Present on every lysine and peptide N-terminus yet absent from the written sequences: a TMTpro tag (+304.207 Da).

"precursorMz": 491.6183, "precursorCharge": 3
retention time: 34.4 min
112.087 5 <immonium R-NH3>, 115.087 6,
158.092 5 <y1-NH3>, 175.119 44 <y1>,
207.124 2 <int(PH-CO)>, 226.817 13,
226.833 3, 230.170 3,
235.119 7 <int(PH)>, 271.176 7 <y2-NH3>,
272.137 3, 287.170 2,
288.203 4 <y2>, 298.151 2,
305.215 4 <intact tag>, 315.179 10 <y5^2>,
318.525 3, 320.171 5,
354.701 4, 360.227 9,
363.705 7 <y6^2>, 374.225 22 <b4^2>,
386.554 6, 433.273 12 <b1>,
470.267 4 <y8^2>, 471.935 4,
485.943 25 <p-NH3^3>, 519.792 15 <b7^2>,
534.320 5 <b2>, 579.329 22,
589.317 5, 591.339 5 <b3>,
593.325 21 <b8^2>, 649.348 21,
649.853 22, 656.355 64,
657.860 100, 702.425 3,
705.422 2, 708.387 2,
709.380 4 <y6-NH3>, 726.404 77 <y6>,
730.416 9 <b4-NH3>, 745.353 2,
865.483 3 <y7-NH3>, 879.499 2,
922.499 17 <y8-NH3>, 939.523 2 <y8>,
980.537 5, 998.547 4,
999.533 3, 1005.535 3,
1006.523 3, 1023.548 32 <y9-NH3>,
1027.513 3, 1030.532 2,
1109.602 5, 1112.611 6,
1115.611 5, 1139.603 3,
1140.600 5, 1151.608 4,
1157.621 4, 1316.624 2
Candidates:
- QTGRPHGFLR | firm
Modified residues: only the fixed ones
Error: -0.1 ppm
Matched intensity: 49%
Observed mass: 1471.833 Da
Order not shown by the fragments: H6-G7

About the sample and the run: Proteins were cut into peptides with trypsin. Tandem mass spectra were obtained on Orbitrap Fusion Lumos.